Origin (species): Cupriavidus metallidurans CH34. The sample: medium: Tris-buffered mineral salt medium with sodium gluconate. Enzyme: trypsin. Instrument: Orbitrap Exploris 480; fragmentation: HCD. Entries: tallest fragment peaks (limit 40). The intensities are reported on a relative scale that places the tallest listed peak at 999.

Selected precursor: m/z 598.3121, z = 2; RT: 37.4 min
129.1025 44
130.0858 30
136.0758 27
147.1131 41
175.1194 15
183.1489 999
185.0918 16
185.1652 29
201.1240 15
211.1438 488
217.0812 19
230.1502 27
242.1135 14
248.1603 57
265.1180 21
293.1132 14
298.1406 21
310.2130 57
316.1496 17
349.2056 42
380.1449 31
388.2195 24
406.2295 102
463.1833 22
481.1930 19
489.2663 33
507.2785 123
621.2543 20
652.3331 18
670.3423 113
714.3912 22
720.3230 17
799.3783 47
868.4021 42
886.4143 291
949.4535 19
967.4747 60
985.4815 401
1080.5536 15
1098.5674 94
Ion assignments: 147.1131: y(1), 248.1603: y(2), 349.2056: y(3), 406.2295: y(4), 507.2785: y(5), 670.3423: y(6), 799.3783: y(7), 886.4143: y(8), 985.4815: y(9), 1098.5674: y(10), 211.1438: b(2), 310.2130: b(3), 129.1025: y(1)-H2O, 130.0858: y(1)-NH3, 230.1502: y(2)-H2O, 388.2195: y(4)-H2O, 489.2663: y(5)-H2O, 652.3331: y(6)-H2O, 868.4021: y(8)-H2O, 967.4747: y(9)-H2O, 1080.5536: y(10)-H2O, 183.1489: a(2), 217.0812: internal SE, 265.1180: internal YT, 293.1132: internal EY, 298.1406: internal VSE-H2O, 316.1496: internal VSE, 380.1449: internal SEY, 481.1930: internal SEYT, 136.0758: imm Y
Proposed peptide: PIVSEYTGTTK
Chance of being right: 0.99
Monoisotopic mass: 1194.6132 Da | Mass error: -3.0 ppm | Cleavages seen: 10 of 10 | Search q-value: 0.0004 | Protein match: DNA-directed RNA polymerase subunit beta' (rpoC, Q1LI21) | Protein positions: 1033-1043 | Residues the ladder does not order: none